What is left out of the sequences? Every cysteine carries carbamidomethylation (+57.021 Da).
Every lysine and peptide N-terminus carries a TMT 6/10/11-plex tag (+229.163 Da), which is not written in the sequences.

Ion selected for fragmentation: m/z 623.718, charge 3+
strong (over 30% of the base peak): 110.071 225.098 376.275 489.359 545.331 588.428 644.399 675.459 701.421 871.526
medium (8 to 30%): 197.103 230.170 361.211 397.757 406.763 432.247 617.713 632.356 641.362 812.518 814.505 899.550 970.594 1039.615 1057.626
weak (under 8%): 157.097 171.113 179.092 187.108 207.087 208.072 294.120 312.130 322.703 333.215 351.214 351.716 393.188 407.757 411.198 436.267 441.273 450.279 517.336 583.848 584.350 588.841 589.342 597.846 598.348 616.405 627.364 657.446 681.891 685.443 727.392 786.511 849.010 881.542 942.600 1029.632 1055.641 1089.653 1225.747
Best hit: MALVGLGVSHSVLK
Confidence: secure
PTMs: only the fixed ones
Elemental formula: C79[13C]8H151N19[15N]2O21S
Share of listed intensity explained: 94%
Cleavages seen: 13 of 13
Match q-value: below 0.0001
Protein: Cytochrome b-c1 complex subunit 2, mitochondrial (Uqcrc2, Q9DB77)
Organism: Mus musculus
Observed mass: 1868.132 Da
Residues the ladder does not order: none
Peak assignments: 110.071 is immonium H; 157.097 is internal VG; 171.113 is internal GL; 187.108 is internal VS; 197.103 is internal SH-28; 207.087 is internal SH-18; 225.098 is internal SH; 230.170 is whole tag; 294.120 is internal SHS-18; 312.130 is internal SHS; 333.215 is a1; 361.211 is b1; 376.275 is y1; 397.757 is y5-18^2; 406.763 is y5^2; 411.198 is internal VSHS; 432.247 is b2; 441.273 is y6-18^2; 450.279 is y6^2; 489.359 is y2; 517.336 is a3; 545.331 is b3; 588.428 is y3; 588.841 is b10-18^2; 589.342 is b10-18^2+i; 597.846 is b10^2; 616.405 is a4; 617.713 is precursor-18^3; 632.356 is b11-18^2; 641.362 is b11^2; 644.399 is b4; 657.446 is y4-18; 675.459 is y4; 681.891 is b12-18^2; 701.421 is b5; 786.511 is a6; 812.518 is y5; 814.505 is b6; 871.526 is b7; 881.542 is y6-18; 899.550 is y6; 942.600 is a8; 970.594 is b8; 1029.632 is a9; 1039.615 is b9-18; 1055.641 is y8; 1057.626 is b9; 1225.747 is y10

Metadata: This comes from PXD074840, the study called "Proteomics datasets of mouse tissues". The sample was obtained from Mus musculus. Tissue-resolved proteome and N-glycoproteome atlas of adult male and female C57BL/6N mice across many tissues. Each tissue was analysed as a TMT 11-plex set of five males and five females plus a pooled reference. Experimental condition: strain: C57BL/6N; sex: male and female mixed in TMT set. The enzyme used for digestion was trypsin. The instrument was Orbitrap Exploris 240, and the fragmentation method was HCD.